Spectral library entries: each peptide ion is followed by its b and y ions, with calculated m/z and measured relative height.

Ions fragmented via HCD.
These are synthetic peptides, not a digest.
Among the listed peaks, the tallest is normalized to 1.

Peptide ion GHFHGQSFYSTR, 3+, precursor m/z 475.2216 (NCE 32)
[175.119,0.130] "y1" / [195.088,0.309] "b2" / [240.111,0.130] "b4²⁺" / [263.635,0.038] "y4²⁺" / [268.622,0.053] "b5²⁺" / [276.167,0.076] "y2" / [332.651,0.270] "b6²⁺" / [337.169,0.017] "y5²⁺" / [342.156,0.167] "b3" / [363.199,0.618] "y3" /
[376.167,0.210] "b7²⁺" / [449.701,0.032] "b8²⁺" / [479.215,0.089] "b4" / [526.262,1.000] "y4" / [531.233,0.009] "b9²⁺" / [536.236,0.100] "b5" / [541.754,0.077] "y9²⁺" / [574.749,0.002] "b10²⁺" / [615.289,0.039] "y10²⁺" / [664.295,0.060] "b6" /
[673.330,0.275] "y5" / [751.327,0.069] "b7" / [760.362,0.360] "y6" / [888.421,0.028] "y7" / [898.395,0.023] "b8" / [945.442,0.103] "y8" / [1082.501,0.002] "y9"

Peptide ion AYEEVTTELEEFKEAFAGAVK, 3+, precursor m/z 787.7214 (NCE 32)
[147.113,0.332] "y1" / [235.108,0.112] "b2" / [246.181,0.339] "y2" / [317.218,0.142] "y3" / [374.240,0.222] "y4" / [445.277,0.225] "y5" / [592.345,0.172] "y6" / [663.382,0.302] "y7" / [719.882,0.362] "y13²⁺" / [784.404,0.197] "y14²⁺" /
[792.425,0.391] "y8" / [834.928,1.000] "y15²⁺" / [885.451,0.315] "y16²⁺" / [920.520,0.271] "y9" / [1067.588,0.405] "y10" / [1196.631,0.358] "y11" / [1325.674,0.387] "y12" / [1438.758,0.276] "y13" / [1567.800,0.117] "y14" / [1668.848,0.099] "y15"

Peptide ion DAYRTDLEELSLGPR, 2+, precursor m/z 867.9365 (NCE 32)
[175.119,0.091] "y1" / [187.071,0.017] "b2" / [272.172,0.029] "y2" / [329.193,0.052] "y3" / [350.135,0.015] "b3" / [442.277,0.029] "y4" / [506.236,0.068] "b4" / [529.309,0.043] "y5" / [607.283,0.041] "b5" / [642.393,0.112] "y6" /
[647.302,0.016] "b11²⁺" / [693.373,0.023] "y12²⁺" / [722.310,0.216] "b6" / [771.436,0.085] "y7" / [774.904,0.032] "y13²⁺" / [810.423,1.000] "y14²⁺" / [900.479,0.080] "y8" / [964.437,0.062] "b8" / [1013.563,0.229] "y9" / [1093.480,0.091] "b9" /
[1128.589,0.070] "y10" / [1206.564,0.017] "b10" / [1229.637,0.143] "y11" / [1293.596,0.023] "b11" / [1406.680,0.025] "b12" / [1463.701,0.021] "b13"

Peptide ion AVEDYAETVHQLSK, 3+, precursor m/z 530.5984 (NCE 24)
[147.113,0.051] "y1" / [171.113,0.254] "b2" / [234.145,0.037] "y2" / [300.155,0.021] "b3" / [347.229,0.012] "y3" / [356.211,0.019] "y6²⁺" / [406.735,0.038] "y7²⁺" / [415.182,0.013] "b4" / [471.256,0.056] "y8²⁺" / [475.287,0.027] "y4" /
[506.775,0.194] "y9²⁺" / [588.306,0.216] "y10²⁺" / [612.346,0.067] "y5" / [645.820,0.431] "y11²⁺" / [710.341,1.000] "y12²⁺" / [759.875,0.041] "y13²⁺" / [812.462,0.052] "y7" / [941.505,0.043] "y8" / [1012.542,0.029] "y9"

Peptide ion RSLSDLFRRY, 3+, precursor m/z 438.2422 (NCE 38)
[182.081,0.027] "y1" / [222.632,0.008] "b4²⁺" / [244.140,0.096] "b2" / [247.645,0.016] "y3²⁺" / [321.180,0.019] "y4²⁺" / [336.687,0.002] "b6²⁺" / [338.182,0.092] "y2" / [357.224,0.162] "b3" / [377.722,1.000] "y5²⁺" / [410.222,0.002] "b7²⁺" /
[435.235,0.032] "y6²⁺" / [444.257,0.143] "b4" / [478.751,0.039] "y7²⁺" / [488.272,0.064] "b8²⁺" / [494.283,0.006] "y3" / [535.293,0.056] "y8²⁺" / [559.283,0.835] "b5" / [566.323,0.005] "b9²⁺" / [578.809,0.128] "y9²⁺" / [641.352,0.006] "y4" /
[672.367,0.042] "b6" / [754.436,0.005] "y5" / [819.436,0.014] "b7" / [956.495,0.004] "y7" / [975.537,0.004] "b8"